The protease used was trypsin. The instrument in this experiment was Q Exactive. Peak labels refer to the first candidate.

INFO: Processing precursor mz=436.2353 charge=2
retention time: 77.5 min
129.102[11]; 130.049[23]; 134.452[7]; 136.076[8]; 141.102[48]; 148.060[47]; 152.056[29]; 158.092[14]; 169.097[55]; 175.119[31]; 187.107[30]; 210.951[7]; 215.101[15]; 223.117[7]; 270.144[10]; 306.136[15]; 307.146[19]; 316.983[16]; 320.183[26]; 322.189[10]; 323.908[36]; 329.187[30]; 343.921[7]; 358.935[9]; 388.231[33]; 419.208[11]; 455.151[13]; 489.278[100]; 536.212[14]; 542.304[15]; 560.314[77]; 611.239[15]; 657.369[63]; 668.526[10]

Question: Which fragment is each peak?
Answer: 175.119 -> y1 | 388.231 -> y4 | 489.278 -> y5 | 560.314 -> y6 | 657.369 -> y7 | 329.187 -> y7^2 | 215.101 -> b2 | 158.092 -> y1-NH3 | 542.304 -> y6-H2O | 320.183 -> y7-H2O^2 | 187.107 -> a2 | 141.102 -> internal PA-CO | 169.097 -> internal PA | 270.144 -> internal PAT

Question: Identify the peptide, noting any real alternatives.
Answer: VDPATGVGR (prob. 99%)

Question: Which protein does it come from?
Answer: Succinate dehydrogenase [ubiquinone] iron-sulfur subunit, mitochondrial (AFUA_5G10370, Q4WV09, Aspergillus fumigatus), residues 30 to 38.